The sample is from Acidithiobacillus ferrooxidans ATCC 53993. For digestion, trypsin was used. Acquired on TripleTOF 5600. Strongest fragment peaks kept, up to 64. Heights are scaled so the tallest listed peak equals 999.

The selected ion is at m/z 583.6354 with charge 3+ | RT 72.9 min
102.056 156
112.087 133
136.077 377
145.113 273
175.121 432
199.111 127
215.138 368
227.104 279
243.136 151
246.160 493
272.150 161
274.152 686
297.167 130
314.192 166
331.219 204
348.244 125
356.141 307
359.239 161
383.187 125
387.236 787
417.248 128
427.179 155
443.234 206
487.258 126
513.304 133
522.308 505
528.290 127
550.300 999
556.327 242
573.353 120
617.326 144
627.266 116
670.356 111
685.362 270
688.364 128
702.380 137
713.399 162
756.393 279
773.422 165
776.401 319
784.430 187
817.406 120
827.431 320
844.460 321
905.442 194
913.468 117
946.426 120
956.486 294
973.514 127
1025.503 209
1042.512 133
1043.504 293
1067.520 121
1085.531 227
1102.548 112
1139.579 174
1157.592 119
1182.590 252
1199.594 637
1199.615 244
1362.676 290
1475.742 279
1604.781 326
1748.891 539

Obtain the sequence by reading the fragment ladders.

The neutral mass calculated from the precursor m/z 583.6354 and charge 3+ is 1747.884 Da.

y series (read from the C-terminus; start 19.018, water plus a proton):
y1 175.121: +156.103 = R
y2 331.219: +156.098 = R
y4 573.353: +242.134 = a gap that fits E + L/I (order open)
y5 702.380: +129.027 = E
y6 773.422: +71.042 = A
y7 844.460: +71.038 = A
y8 973.514: +129.054 = E
y9 1102.548: +129.034 = E
y10 1199.594: +97.046 = P
y11 1362.676: +163.082 = Y
y12 1475.742: +113.066 = L/I
From the last y ion up to MH+: 273.15 = E with the terminal +144.10

From a start of one proton (1.007), the b ions read from the N-terminal end:
b1 274.152: +273.145 = E with the terminal +144.10
b2 387.236: +113.084 = L/I
b3 550.300: +163.064 = Y
b5 776.401: +226.101 = a gap that fits E + P (order open)
b6 905.442: +129.041 = E

Together the steps give [iTRAQ4plex]-ELYPEEAAE{242.134}RR, with each open stretch written as its mass. L = Leu or Ile.

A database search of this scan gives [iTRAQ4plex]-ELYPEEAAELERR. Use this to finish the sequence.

LE weighs 242.127, for the gap of 242.134.
Calculated mass 1747.886 Da; observed 1747.884 Da.

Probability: 99%
Marked peaks:
102.06 immonium E
112.09 immonium R-NH3
136.08 immonium Y
175.12 y1
215.14 int. EL-CO
227.10 int. PE
243.14 int. EL
246.16 a1
274.15 b1
314.19 y2-NH3
331.22 y2
359.24 a2
387.24 b2
443.23 y3-NH3
487.26 y8²⁺
522.31 a3
550.30 b3
556.33 y4-NH3
573.35 y4
627.27 int. PEEAAE
685.36 y5-NH3
702.38 y5
756.39 y6-NH3
773.42 y6
776.40 b5
827.43 y7-NH3
844.46 y7
905.44 b6
956.49 y8-NH3
973.51 y8
1085.53 y9-NH3
1102.55 y9
1182.59 y10-NH3
1199.59 y10
1362.68 y11
1475.74 y12
1748.89 prec